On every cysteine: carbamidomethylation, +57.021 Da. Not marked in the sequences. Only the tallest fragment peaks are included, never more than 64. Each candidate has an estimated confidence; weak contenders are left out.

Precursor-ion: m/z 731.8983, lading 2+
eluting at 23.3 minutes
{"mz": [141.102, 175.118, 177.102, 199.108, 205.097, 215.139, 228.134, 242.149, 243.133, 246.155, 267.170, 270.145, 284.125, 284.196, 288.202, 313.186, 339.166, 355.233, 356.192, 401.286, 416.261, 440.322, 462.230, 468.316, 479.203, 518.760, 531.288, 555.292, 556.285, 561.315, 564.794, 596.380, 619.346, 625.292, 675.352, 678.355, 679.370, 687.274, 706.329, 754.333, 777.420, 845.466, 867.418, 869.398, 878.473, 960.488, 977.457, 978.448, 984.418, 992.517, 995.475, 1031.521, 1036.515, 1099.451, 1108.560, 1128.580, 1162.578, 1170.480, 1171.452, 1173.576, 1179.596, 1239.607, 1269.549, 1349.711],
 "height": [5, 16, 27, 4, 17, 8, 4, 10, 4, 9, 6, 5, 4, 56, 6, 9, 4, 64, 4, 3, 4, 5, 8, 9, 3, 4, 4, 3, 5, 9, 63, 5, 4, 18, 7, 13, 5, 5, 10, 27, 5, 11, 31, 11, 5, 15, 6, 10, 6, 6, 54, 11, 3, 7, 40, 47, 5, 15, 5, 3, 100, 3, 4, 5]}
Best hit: (+42.01)-IKAIQLEYSEAR (95%); else IK(+42.01)AIQLEYSEAR (5%)
PTMs: acetylation on the N-terminus
Calculated monoisotopic mass: 1461.7827 Da
Error: -0.5 ppm
Share of listed intensity explained: 57%
Backbone bonds with an ion: 9 of 11
Protein: 26S proteasome non-ATPase regulatory subunit 3 (PSMD3, O43242)
Position in protein: 295-306
Organism: Homo sapiens
Precursor neutral mass: 1461.782 Da
Fragment ions (top candidate):
y10 1179.596
b3 355.233
b2 284.196
y8 995.475
y9 1108.560
y7 867.418
y6 754.333
y5 625.292
y1 175.118
int(IQ) 242.149
y8-NH3 978.448
b4 468.316
int(AIQ) 313.186
y2 246.155
int(LE-CO) 215.139
y4 462.230
b2-NH3 267.170
y8-H2O 977.457
y10-NH3 1162.578
b5 596.380
a4 440.322
int(LE) 243.133

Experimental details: Sample: Homo sapiens. Proteins were proteolysed with trypsin. Method used for fragmentation: HCD.